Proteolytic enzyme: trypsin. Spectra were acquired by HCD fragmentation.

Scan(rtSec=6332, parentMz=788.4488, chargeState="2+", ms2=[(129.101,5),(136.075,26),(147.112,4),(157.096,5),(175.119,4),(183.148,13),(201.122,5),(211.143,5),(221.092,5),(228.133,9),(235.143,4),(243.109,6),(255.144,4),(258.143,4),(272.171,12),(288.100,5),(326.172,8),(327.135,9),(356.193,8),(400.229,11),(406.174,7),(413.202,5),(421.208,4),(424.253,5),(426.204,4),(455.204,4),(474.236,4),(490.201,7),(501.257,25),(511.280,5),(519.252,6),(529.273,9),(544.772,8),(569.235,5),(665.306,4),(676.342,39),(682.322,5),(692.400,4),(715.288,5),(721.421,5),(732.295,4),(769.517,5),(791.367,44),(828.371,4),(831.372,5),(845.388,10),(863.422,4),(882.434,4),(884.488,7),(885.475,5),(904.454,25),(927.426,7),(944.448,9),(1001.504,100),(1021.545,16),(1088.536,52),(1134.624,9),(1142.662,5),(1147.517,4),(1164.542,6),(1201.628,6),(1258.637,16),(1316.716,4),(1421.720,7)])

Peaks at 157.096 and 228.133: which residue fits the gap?
That is a gap of 71.037, so it matches alanine (A) (residue mass 71.037).

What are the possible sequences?
* GVATLIHYGLQYLK - confident, 99%

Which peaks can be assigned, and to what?
129.101 = a2; 136.075 = immonium Y; 147.112 = y1; 157.096 = b2; 228.133 = b3; 424.253 = b5-H2O; 511.280 = y8++; 692.400 = b7; 721.421 = y6; 884.488 = y7; 1021.545 = y8; 1134.624 = y9; 1316.716 = b12

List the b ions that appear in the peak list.
b2, b3, b7 and b12.

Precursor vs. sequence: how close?
Taking 788.4483 as the calculated m/z, the error equals +0.6 ppm.

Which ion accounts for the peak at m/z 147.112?
The peak at m/z 147.112 comes from y1, that is, the last residue (K), charge 1+.